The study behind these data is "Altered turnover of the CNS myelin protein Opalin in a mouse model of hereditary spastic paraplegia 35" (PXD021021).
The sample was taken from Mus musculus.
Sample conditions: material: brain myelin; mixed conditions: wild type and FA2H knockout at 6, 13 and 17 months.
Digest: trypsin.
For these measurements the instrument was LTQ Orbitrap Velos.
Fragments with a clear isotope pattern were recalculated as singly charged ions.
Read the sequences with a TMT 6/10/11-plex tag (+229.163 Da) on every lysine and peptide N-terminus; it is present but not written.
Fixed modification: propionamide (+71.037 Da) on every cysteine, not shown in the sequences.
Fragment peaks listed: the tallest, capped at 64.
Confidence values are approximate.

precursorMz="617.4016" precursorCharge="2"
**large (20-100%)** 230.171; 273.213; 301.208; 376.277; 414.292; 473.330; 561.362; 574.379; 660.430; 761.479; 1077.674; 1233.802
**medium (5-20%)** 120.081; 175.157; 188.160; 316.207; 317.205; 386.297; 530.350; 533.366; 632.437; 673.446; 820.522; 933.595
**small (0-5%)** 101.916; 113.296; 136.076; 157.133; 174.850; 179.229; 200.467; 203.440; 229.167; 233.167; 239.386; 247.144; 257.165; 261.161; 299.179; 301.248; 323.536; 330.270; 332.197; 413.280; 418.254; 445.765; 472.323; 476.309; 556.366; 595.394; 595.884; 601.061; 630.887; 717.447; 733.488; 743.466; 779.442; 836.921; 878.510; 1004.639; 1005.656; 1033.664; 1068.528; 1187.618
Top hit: ALFVTPK (prob. 99%)
Molecular formula: C54[13C]8H102N10[15N]2O13 | Calculated monoisotopic mass: 1232.7898 Da | Protein match: 2',3'-cyclic-nucleotide 3'-phosphodiesterase (Cnp, P16330) | Organism: Mus musculus | Specificity: one end was not made by the enzyme | Order not fixed by the main ion series: none
Labelled peaks:
- y2, 473.33
- tag ion, 230.17
- prec, 1233.80
- b3, 561.36
- b1, 301.21
- b2, 414.29
- b4, 660.43
- y3, 574.38
- b5, 761.48
- a1, 273.21
- y1, 376.28
- y5, 820.52
- y4, 673.45
- a2, 386.30
- y6, 933.60
- a3, 533.37
- a4, 632.44
- imm F, 120.08
- b5-H2O, 743.47
- LF internal, 261.16
- a5, 733.49
- y3-H2O, 556.37
- LF-CO internal, 233.17
- FV internal, 247.14